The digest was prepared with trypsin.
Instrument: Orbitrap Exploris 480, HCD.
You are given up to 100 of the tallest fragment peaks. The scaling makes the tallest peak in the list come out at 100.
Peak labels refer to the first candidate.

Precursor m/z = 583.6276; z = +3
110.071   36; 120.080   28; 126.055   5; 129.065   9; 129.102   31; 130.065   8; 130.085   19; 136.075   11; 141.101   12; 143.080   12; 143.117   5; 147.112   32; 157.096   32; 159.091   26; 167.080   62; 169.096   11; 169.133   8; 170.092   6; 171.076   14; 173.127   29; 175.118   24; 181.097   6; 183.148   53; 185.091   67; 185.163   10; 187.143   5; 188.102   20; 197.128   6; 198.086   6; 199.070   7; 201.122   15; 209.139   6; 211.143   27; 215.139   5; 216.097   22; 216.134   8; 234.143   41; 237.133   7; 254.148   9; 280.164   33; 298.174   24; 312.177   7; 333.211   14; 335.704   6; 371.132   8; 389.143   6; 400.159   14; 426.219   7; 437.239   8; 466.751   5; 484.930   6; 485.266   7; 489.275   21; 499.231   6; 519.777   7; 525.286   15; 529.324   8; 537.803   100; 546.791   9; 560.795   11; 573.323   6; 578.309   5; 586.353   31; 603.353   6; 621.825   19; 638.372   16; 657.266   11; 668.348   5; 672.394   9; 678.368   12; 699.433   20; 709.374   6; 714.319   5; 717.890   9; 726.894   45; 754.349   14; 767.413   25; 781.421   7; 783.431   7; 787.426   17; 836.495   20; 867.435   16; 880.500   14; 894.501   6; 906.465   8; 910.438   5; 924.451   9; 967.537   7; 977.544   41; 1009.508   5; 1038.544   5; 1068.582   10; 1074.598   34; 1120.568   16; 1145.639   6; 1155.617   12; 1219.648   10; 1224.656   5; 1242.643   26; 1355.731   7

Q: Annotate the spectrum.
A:
- 175.118: y1 +R
- 312.177: y2 +H
- 426.219: y3 +N
- 525.286: y4 +V
- 638.372: y5 +I
- 767.413: y6 +E
- 880.500: y7 +L
- 977.544: y8 +P
- 489.275: y8++
- 1074.598: y9 +P
- 537.803: y9++
- 1145.639: y10 +A
- 573.323: y10++
- 216.097: b2 +NT
- 198.086: b2-H2O
- 199.070: b2-NH3
- 657.266: b6-H2O
- 188.102: a2
- 371.132: DSW-H2O internal
- 389.143: DSW internal
- 437.239: PPLE internal
- 110.071: imm. H
- 159.091: imm. W

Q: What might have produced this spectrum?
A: NTDSWAPPLEIVNHR (prob. 99%)

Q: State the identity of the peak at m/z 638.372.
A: m/z 638.372: y5, the last 5 residues (IVNHR), charge 1+.

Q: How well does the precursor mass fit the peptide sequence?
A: Referenced to the computed m/z of 583.6287, the error is -1.8 ppm.

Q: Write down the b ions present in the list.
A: b2.